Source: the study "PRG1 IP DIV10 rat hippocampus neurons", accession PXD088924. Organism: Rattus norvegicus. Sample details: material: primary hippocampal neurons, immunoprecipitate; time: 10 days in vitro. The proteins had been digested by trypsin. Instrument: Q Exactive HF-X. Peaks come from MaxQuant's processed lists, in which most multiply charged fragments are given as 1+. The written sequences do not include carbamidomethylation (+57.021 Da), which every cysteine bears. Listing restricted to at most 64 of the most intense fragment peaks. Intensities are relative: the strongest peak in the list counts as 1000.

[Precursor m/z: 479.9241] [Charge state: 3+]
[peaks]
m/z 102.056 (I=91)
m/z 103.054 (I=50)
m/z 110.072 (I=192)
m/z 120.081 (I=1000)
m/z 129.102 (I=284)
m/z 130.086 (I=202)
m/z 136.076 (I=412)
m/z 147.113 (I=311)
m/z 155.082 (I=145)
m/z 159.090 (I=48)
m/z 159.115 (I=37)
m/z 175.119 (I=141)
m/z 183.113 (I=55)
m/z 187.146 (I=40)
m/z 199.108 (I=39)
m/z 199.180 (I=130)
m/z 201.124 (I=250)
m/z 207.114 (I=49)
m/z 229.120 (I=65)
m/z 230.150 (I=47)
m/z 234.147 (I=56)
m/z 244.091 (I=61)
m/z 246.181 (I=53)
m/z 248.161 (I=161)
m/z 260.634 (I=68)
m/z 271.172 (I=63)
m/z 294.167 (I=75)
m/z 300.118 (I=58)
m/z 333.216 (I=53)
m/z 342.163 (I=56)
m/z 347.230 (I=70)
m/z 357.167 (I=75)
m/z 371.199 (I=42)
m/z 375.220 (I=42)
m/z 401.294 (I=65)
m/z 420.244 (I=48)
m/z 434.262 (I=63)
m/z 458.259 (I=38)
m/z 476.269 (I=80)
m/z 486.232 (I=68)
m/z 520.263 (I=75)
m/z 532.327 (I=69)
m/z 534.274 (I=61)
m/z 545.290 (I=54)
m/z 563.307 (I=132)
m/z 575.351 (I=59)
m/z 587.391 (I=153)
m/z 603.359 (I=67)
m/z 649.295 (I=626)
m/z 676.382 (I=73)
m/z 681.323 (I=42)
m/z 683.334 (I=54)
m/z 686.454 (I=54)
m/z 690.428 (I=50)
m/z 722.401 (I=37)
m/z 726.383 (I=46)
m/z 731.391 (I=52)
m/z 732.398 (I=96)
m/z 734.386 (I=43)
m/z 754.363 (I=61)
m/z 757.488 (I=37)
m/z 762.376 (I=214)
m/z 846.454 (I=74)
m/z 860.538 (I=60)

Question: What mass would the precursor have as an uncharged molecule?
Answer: With 1.00728 as the proton mass, (m/z − 1.00728) × 3 = 1436.750 Da.

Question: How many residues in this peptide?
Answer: 12 residues.

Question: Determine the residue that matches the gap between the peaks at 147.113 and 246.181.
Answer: The peaks are 99.068 apart, matching valine (V) with residue mass 99.068.

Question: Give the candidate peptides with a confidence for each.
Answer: YDRVDIIETSVK
Estimated confidence: 99%
Other candidates: none found

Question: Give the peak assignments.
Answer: b5 at 649.295, Imm-Y at 136.076, y1 at 147.113, y1-H2O at 129.102, b6 at 762.376, y1-NH3 at 130.086, y5 at 563.307, Imm-E at 102.056, y6 at 676.382, internal-DRVD at 486.232, y4 at 434.262, b4 at 534.274, y5-H2O at 545.290, y3 at 333.216, y2 at 246.181, a6 at 734.386